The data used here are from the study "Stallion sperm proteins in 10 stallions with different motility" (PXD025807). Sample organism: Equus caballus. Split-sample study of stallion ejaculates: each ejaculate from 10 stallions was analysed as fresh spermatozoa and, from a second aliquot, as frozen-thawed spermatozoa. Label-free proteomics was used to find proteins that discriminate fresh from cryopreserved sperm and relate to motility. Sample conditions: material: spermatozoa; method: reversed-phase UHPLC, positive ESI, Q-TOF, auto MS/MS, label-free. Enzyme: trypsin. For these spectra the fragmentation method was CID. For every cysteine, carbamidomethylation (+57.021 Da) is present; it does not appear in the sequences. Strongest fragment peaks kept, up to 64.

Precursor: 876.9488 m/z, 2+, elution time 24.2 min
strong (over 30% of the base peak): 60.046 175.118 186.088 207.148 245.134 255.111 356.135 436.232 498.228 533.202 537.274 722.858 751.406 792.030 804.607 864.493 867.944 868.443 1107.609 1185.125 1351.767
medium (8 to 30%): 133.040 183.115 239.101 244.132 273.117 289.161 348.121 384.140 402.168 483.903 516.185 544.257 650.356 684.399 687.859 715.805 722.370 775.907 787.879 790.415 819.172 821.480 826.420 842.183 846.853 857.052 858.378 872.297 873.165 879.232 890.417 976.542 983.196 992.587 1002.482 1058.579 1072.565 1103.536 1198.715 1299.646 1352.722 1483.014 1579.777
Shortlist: {"NASEMIDKLTLTFNR": "high, 99%"}
Chemical formula: C75H125N21O25S
Precursor mass error: -2.6 ppm
Matched intensity: 42%
Bond coverage: 13 of 14
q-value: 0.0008
Measured neutral mass: 1751.883 Da
Explained peaks: 175.118 y1, 289.161 y2, 436.232 y3, 537.274 y4, 650.356 y5, 751.406 y6, 864.493 y7, 992.587 y8, 1107.609 y9, 186.088 b2, 273.117 b3, 402.168 b4, 533.202 b5, 1002.482 b9, 1103.536 b10, 775.907 y13-NH3 2+, 255.111 b3-H2O, 1299.646 b12-H2O, 867.944 precursor-H2O 2+, 868.443 precursor-NH3 2+, 348.121 int(SEM)